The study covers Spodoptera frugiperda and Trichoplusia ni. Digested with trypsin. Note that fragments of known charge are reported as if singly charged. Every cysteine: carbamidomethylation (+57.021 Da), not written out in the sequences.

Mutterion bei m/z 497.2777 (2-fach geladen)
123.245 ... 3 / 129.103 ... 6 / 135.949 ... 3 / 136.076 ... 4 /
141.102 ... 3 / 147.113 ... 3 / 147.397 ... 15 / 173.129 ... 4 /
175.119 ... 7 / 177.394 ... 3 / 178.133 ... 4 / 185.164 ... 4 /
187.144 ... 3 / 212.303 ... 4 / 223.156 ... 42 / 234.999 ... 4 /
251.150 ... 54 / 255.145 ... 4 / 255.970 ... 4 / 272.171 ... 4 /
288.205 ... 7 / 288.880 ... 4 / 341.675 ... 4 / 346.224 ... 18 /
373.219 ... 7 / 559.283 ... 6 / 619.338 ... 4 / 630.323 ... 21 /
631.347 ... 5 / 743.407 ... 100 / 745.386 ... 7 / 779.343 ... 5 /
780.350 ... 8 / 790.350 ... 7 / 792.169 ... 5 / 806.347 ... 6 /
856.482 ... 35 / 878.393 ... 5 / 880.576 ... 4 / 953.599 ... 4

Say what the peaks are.
y_1	175.12
y_2	272.17
y_3	373.22
y_5	559.28
y_6	630.32
y_7	743.41
y_8	856.48
b_2	251.15
y_2-NH3	255.15
b_3-H2O	346.22
a_2	223.16

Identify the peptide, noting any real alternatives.
HLLAADTPR, probability 99%

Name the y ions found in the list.
y1, y2, y3, y5, y6, y7 and y8.